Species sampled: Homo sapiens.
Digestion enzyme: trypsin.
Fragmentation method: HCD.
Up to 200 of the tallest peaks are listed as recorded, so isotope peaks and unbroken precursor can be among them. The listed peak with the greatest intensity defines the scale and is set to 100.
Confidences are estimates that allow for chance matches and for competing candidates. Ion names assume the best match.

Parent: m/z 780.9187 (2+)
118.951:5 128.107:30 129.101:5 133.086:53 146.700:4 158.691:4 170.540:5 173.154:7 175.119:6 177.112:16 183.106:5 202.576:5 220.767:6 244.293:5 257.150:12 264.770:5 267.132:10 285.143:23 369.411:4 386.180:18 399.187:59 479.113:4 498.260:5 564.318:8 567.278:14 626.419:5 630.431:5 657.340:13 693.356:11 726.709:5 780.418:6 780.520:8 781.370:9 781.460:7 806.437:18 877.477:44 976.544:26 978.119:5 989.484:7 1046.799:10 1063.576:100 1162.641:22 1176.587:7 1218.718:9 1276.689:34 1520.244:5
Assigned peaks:
* 175.12 = y1 +R
* 564.32 = y4 +FLE
* 693.36 = y5 +E
* 806.44 = y6 +L
* 877.48 = y7 +A
* 976.54 = y8 +V
* 1063.58 = y9 +S
* 1162.64 = y10 +V
* 1276.69 = y11 +N
* 285.14 = b2 +[+42.0106]-LE
* 399.19 = b3 +N
* 498.26 = b4 +V
* 267.13 = b2-18
* 567.28 = b5-18
* 128.11 = a1
* 257.15 = a2
Match: [+42.0106]-LENVSVALEFLER 99%
PTMs: acetylation on the N-terminus
Chemical formula: C70H113N17O23
Intensity explained: 63%
From protein: Filamin-C (FLNC, Q14315)
Position in protein: 97-109
Taxon: Homo sapiens
Neutral mass: 1559.823 Da
Stretches of unproven order: L1-E2, F10-E12